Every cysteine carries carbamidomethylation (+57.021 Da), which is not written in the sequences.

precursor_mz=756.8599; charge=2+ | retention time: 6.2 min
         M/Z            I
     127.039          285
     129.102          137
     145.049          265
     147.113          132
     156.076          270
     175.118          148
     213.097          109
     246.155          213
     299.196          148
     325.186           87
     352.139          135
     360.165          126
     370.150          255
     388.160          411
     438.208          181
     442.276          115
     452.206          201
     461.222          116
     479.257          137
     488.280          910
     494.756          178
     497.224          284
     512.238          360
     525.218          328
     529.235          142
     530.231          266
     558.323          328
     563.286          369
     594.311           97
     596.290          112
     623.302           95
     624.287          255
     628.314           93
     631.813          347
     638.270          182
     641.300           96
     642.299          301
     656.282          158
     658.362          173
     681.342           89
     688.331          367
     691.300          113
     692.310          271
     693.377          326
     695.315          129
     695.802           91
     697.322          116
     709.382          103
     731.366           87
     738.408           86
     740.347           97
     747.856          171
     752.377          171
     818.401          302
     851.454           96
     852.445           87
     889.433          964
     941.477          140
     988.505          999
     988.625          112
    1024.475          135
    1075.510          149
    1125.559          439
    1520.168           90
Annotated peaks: 156.08 [y1], 213.10 [y2], 360.17 [a3], 370.15 [b3-H2O], 388.16 [b3], 438.21 [y4], 461.22 [int SHHV], 494.76 [y9^2], 497.22 [a4], 525.22 [b4], 563.29 [y10^2], 594.31 [y5], 596.29 [a5], 623.30 [y11-NH3^2], 624.29 [b5], 631.81 [y11^2], 642.30 [b11-NH3^2], 695.32 [b6], 731.37 [y6], 747.86 [prec-H2O^2], 818.40 [y7], 889.43 [y8], 988.51 [y9], 1075.51 [b9], 1125.56 [y10]
Top hit: YSHHVASHRPQGH, probability 0.99
Modifications: none | Molecular formula: C65H93N25O18 | Error: -5.1 ppm | Bond coverage: 10 of 12 | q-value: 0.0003 | From protein: Histidine-rich calcium-binding protein (Hrc, Q9WVE4) | Cleavage: one end was not made by the enzyme | Order not fixed by the main ion series: Y1-S2, P10-Q11

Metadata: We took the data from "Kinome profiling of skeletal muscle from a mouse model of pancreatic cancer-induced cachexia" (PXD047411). Sample: Mus musculus. Sample conditions: strain: C57BL/6J; material: quadriceps muscle; extract: multiplexed kinase inhibitor bead enrichment. Digestion protease: trypsin. Note that the data were acquired on Q Exactive HF with HCD fragmentation.